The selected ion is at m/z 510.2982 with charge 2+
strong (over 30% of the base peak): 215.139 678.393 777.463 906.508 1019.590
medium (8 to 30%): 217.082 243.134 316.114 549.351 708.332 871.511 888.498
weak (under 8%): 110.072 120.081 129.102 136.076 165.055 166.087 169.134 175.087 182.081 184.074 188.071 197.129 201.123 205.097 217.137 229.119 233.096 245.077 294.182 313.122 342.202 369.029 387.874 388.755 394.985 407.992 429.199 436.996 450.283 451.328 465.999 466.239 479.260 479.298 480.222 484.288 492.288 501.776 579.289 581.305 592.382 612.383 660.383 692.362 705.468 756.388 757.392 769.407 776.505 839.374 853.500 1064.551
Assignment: IEVEVRKF 99%
Modified residues: none | Chemical formula: C47H78N12O13 | Monoisotopic mass: 1018.5811 Da | Share of listed intensity explained: 64% | Source protein: Nucleolar protein 11 (NOL11, Q9H8H0) | Position in protein: 413-420 | Taxon: Homo sapiens | Observed mass: 1018.582 Da | Order not fixed by the main ion series: none
Ion assignments: 777.463 y6 | 1019.590 precursor | 906.508 y7 | 215.139 a2 | 678.393 y5 | 243.134 b2 | 549.351 y4 | 888.498 y7-H2O | 201.123 internal EV-CO | 120.081 immonium F | 166.087 y1 | 229.119 internal EV | 342.202 b3 | 450.283 y3 | 294.182 y2 | 484.288 internal VEVR | 660.383 y5-H2O
Likely also present: DEALIGKKF [z=2] - 245.077 b2 | 316.114 b3 | 429.199 b4 | 479.298 y4 | 592.382 y5 | 705.468 y6 | 776.505 y7

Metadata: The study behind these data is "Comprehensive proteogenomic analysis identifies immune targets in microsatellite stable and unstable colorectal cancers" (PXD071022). Source species: Homo sapiens. Recorded for this sample: material: primary tumor tissue (large intestine); clinical group: colorectal adenocarcinoma; extract: HLA class I peptides (W6/32 immunoprecipitation). Measurement was carried out with no protease digestion. The peptides were measured on Orbitrap Ascend.